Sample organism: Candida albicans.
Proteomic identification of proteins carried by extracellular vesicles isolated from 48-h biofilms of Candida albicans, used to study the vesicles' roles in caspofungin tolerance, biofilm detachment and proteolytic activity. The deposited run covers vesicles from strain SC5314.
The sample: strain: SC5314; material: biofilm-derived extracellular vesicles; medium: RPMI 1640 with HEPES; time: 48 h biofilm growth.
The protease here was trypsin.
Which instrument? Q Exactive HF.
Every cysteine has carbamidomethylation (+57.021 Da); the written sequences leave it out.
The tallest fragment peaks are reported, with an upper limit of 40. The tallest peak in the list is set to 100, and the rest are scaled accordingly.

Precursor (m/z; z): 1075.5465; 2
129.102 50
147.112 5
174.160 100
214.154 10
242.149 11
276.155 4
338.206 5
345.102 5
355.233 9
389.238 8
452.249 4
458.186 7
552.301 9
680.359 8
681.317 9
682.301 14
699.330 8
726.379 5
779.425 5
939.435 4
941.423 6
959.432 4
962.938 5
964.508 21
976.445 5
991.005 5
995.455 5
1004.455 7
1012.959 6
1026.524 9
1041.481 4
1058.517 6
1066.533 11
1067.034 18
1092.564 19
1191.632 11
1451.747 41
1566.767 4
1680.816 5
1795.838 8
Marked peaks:
y1 +K 147.112
y2 +E 276.155
y3 +L 389.238
y4 +Y 552.301
y5 +Q 680.359
y6 +V 779.425
y8 +GQ 964.508
y9 +Q 1092.564
y10 +V 1191.632
y12 +PY 1451.747
y12^2+ 726.379
y13 +D 1566.767
y14 +N 1680.816
y15 +D 1795.838
b2 +QL 242.149
b3 +L 355.233
b6 +DND 699.330
b9 +PYV 1058.517
y1-18 129.102
b3-17 338.206
b4-18 452.249
b6-18 681.317
b6-17 682.301
b9-17 1041.481
a2 214.154
parent-18^2+ 1066.533
parent-17^2+ 1067.034
int DND 345.102
int LDND 458.186
Match: QLLDNDPYVQGQVQYLEK
Probability correct: 0.99
Share of listed intensity explained: 67%
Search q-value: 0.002
Protein match: Glucan 1,3-beta-glucosidase (XOG1, P29717)
Position in protein: 139-156
Species: Candida albicans
Neutral mass: 2149.078 Da
Residues the ladder does not order: Q1-L2, P7-Y8, G11-Q12